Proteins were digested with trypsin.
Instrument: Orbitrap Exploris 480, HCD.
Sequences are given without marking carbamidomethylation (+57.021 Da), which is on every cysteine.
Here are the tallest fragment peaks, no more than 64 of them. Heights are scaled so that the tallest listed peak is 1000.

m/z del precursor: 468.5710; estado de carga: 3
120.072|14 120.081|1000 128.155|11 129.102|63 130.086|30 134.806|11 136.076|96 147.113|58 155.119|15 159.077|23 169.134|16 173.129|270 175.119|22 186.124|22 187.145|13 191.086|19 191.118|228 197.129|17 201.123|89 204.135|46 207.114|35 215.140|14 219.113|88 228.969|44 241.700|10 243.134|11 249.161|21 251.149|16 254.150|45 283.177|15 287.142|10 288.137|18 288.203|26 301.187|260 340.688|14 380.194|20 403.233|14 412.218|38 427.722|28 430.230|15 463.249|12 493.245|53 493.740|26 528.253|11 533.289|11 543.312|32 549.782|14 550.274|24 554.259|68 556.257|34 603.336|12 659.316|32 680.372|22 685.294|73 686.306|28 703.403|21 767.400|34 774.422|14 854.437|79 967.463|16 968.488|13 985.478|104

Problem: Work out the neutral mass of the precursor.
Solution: (m/z − 1.00728) × 3 = 1402.691 Da.

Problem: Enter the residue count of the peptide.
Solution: Peptide length = 13 residues.

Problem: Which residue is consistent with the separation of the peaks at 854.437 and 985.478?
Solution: The two peaks differ by 131.041; this matches methionine (M), residue mass 131.040.

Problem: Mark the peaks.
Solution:
mz,ion
120.081,Imm-F
129.102,y1-H2O
130.086,y1-NH3
147.113,y1
159.077,internal-AS
173.129,internal-SI-CO
186.124,y2-H2O
191.118,a2
201.123,internal-SI
204.135,y2
219.113,b2
251.149,internal-HL
283.177,y3-H2O
288.137,b3-H2O
301.187,y3
427.722,y8 2+
493.245,y9 2+
549.782,y10 2+
550.274,b5
854.437,y8
967.463,y9-H2O
985.478,y9

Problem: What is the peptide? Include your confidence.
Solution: FASIMTSHLDPGK (99%)

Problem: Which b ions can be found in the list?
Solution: b2 and b5.

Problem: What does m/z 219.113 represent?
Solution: m/z: 219.113 | Ion: b2 | Description: the first 2 residues (FA), charge 1+